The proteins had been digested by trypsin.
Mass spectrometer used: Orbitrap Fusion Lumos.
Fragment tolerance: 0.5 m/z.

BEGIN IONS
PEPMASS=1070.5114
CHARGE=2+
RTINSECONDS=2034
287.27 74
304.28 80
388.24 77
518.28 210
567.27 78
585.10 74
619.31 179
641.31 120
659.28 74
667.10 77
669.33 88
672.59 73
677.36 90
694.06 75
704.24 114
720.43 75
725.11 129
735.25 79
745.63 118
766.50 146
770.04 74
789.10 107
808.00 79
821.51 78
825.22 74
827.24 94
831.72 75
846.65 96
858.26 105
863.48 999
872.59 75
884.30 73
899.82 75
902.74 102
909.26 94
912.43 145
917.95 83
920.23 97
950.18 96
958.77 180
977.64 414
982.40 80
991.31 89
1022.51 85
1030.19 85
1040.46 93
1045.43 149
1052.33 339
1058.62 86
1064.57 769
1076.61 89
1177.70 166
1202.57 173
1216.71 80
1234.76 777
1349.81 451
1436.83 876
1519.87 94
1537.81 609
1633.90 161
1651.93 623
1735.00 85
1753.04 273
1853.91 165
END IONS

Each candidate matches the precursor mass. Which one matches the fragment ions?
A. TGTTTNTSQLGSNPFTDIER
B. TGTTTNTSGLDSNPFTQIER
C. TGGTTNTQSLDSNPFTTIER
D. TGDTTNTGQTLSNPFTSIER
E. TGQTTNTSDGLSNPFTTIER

The peptide is TGQTTNTSDGLSNPFTTIER (E). A count of matched b and y ions gives 3 for A, 4 for B, 10 for C, 5 for D and 20 for E.

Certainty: 99%
Peak annotations: 304.28 is y2; 518.28 is y4; 619.31 is y5; 766.50 is y6; 863.48 is y7; 977.64 is y8; 1064.57 is y9; 1177.70 is y10; 1234.76 is y11; 1349.81 is y12; 1436.83 is y13; 1537.81 is y14; 1651.93 is y15; 1753.04 is y16; 1853.91 is y17; 388.24 is b4; 704.24 is b7; 1076.61 is b11; 846.65 is y7-NH3; 1216.71 is y11-H2O; 1519.87 is y14-H2O; 1633.90 is y15-H2O; 1735.00 is y16-H2O; 585.10 is b6-H2O; 1058.62 is b11-H2O